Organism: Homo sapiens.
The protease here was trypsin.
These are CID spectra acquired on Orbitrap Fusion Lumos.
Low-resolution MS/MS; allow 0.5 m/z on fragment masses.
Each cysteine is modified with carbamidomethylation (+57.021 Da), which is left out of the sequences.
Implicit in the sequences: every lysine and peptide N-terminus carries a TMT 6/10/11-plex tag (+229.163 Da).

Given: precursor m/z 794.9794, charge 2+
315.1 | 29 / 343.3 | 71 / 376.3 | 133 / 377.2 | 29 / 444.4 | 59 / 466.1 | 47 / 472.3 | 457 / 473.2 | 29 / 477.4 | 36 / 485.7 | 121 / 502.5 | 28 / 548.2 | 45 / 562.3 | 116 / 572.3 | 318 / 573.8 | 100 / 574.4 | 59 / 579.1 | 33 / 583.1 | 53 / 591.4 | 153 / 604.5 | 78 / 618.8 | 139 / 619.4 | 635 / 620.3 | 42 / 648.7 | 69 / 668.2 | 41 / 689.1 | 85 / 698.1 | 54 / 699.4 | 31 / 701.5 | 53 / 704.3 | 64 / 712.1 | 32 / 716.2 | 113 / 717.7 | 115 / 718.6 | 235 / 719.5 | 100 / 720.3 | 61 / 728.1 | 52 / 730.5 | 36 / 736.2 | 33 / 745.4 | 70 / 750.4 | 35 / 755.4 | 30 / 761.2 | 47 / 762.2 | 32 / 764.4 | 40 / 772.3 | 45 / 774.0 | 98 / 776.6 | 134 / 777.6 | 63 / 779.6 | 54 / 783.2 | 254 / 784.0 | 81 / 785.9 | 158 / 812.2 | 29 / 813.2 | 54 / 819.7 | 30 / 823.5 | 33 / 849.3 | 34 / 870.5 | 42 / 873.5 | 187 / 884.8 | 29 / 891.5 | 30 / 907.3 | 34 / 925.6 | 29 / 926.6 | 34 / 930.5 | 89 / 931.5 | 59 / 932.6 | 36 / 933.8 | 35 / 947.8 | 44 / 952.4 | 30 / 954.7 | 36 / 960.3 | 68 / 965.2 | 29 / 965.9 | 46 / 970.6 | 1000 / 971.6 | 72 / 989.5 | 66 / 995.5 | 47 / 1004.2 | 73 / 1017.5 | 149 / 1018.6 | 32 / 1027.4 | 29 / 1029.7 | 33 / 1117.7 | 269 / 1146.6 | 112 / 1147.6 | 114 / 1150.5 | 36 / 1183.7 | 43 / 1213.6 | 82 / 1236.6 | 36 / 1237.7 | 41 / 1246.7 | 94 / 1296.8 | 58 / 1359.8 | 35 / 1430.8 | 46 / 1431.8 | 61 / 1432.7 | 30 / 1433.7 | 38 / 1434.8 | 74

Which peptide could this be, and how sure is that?
  LEFPPGFPVK | 99%

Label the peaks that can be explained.
y(1) = 376.3, y(3) = 572.3, y(5) = 776.6, y(6) = 873.5, y(7) = 970.6, y(7)^2+ = 485.7, y(8) = 1117.7, y(9) = 1246.7, b(1) = 343.3, b(2) = 472.3, b(3) = 619.4, b(6) = 870.5, b(7) = 1017.5, b(9) = 1213.6, a(3) = 591.4, a(7) = 989.5, p-18^2+ = 785.9, y(1) isotope = 377.2, b(2) isotope = 473.2, b(3) isotope = 620.3, y(5) isotope = 777.6, y(7) isotope = 971.6, b(7) isotope = 1018.6